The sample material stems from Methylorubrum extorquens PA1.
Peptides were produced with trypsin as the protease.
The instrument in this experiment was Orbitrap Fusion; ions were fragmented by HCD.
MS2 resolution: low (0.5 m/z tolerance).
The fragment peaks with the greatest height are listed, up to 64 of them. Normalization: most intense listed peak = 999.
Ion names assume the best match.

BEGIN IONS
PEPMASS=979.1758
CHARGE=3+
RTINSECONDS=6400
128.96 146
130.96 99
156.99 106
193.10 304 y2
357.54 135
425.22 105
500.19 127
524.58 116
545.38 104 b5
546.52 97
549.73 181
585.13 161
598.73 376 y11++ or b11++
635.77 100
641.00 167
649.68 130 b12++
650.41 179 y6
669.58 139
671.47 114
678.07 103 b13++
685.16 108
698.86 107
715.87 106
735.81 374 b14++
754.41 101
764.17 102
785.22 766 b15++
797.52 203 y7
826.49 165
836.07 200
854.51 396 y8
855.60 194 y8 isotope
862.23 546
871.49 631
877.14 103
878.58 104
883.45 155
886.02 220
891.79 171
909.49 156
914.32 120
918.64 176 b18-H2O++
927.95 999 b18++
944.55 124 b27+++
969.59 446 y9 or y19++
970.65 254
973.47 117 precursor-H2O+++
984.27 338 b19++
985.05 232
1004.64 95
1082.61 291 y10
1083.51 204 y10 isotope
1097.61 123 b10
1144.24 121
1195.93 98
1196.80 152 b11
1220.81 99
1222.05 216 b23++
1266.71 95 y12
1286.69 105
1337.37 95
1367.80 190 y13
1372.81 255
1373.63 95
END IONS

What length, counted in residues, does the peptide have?
Its length is 28 residues.

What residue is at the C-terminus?
Serine [S].

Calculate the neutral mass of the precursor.
It is 2934.506 Da, since (m/z − 1.00728) × 3 gives that value.

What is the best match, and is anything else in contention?
1) KIDGMKPIDVVTGDVTALLDGFRETASS (very strong)

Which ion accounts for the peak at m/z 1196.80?
The signal at m/z 1196.80 corresponds to b11, namely the first 11 residues (KIDGMKPIDVV), charge 1+.

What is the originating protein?
Adenylate kinase (adk, A9W4R9), residues 173 to 200.